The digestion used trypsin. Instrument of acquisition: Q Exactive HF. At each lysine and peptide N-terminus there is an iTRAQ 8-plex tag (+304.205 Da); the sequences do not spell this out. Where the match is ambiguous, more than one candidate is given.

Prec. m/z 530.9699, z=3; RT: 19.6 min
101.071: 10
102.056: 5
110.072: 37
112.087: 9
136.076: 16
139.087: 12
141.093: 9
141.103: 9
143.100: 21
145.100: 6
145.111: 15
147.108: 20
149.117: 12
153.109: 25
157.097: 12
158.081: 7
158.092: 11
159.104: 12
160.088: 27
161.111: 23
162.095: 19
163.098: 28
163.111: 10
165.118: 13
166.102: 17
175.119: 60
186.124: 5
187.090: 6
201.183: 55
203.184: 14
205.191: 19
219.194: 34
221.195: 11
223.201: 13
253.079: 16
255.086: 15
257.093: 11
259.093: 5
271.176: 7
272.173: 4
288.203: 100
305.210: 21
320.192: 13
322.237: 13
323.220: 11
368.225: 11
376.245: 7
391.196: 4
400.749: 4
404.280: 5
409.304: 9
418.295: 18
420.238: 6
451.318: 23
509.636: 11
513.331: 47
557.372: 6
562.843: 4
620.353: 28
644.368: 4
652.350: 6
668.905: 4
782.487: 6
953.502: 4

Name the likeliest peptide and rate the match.
LRPEM(ox)LQDLR
Probability correct: 0.99

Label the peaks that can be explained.
y2 288.203 | y1 175.119 | intact tag 305.210 | b1 418.295 | precursor-CH4SO+++ 509.636 | y1-NH3 158.092 | immonium Q 101.071 | immonium R-NH3 112.087 | y2-NH3 271.176 | b2-NH3 557.372 | b4-H2O 782.487 | b8++ 652.350 | immonium E 102.056 | b4++ 400.749 | y8-CH4SO 953.502 | y5 644.368

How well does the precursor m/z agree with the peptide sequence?
theoretical_mz=530.9695; error=+0.8 ppm.

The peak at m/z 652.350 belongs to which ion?
The signal at m/z 652.350 is annotated b8++: the first 8 residues (LRPEMLQD), charge 2+.

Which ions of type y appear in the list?
y1, y2 and y5.

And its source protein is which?
Neuron-specific calcium-binding protein hippocalcin (A0A3Q1EBE0), residues 8 to 17.